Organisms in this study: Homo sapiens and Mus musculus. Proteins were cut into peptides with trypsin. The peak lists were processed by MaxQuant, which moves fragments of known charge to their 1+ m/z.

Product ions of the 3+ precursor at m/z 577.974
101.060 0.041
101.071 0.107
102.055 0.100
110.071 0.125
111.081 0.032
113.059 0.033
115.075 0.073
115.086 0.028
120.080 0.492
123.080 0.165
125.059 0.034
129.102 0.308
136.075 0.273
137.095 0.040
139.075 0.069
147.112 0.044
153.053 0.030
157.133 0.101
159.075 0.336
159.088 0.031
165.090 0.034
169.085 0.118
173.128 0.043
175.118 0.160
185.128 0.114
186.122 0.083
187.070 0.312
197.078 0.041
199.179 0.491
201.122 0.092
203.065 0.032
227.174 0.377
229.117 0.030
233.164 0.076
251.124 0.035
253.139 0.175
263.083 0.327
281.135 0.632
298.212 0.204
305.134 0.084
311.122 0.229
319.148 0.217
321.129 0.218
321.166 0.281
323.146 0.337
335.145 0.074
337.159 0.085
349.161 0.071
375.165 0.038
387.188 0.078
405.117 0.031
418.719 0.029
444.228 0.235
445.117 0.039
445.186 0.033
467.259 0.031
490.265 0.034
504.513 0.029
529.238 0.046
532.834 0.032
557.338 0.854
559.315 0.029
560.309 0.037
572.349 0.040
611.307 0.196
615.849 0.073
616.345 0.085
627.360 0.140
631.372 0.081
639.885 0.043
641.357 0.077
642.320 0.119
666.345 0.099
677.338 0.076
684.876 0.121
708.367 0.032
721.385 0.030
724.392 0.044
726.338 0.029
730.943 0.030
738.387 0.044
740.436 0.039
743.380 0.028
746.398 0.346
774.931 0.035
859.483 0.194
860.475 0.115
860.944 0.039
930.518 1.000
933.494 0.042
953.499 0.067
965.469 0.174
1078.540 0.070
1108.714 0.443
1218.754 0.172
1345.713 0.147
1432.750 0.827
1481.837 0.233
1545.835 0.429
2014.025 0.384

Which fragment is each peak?
mz,ion
110.07,immonium H
120.08,immonium F
129.10,y(1)-H2O
147.11,y(1)
159.08,a(2)
187.07,b(2)
387.19,b(4)
467.26,y(7) 2+
559.32,y(9) 2+
615.85,y(10) 2+
708.37,y(12)-NH3 2+
933.49,y(7)
1345.71,y(11)
1432.75,y(12)
1481.84,y(13)-CH4SO
1545.84,y(13)

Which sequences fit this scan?
* DALSDLALHFLNKM[+15.9949]K (prob. 95%)

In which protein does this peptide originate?
T-complex protein 1 subunit delta (CCT4, P50991, Homo sapiens), residues 307 to 321; it is shared, with other genes numbering 1.

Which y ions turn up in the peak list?
y1, y7, y9, y10, y11, y12 and y13.